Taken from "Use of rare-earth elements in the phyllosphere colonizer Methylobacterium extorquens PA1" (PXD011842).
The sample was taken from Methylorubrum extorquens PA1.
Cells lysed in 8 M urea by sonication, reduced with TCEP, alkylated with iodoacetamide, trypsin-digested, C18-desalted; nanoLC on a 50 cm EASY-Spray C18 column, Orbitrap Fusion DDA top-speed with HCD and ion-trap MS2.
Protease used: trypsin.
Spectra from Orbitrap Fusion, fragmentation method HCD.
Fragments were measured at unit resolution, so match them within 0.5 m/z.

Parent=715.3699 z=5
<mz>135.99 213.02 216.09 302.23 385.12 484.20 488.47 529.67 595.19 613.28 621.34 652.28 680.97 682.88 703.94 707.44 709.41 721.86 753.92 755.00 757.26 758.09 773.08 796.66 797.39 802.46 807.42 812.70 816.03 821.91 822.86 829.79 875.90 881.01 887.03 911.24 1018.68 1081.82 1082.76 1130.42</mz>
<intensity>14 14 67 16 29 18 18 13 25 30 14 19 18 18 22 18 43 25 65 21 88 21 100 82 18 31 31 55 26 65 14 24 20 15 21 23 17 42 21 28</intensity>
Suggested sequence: TNVPGVYAIGDVAGPPMLAHKAEHEGVLC[Carbamidomethyl]VETIK (45%); TNVPGVYAIGDVAGPPMLAHKAEHEGVIC[Carbamidomethyl]VETIK (45%)
Precursor neutral mass: 3571.813 Da
Peak annotations (first sequence):
1018.68,y9
707.44,y12++
807.42,y14++
911.24,y16++
1081.82,y19++
1130.42,y20++
753.92,y20+++
773.08,y21+++
796.66,y22+++
829.79,y23+++
887.03,y25+++
216.09,b2
802.46,b8
135.99,imm. Y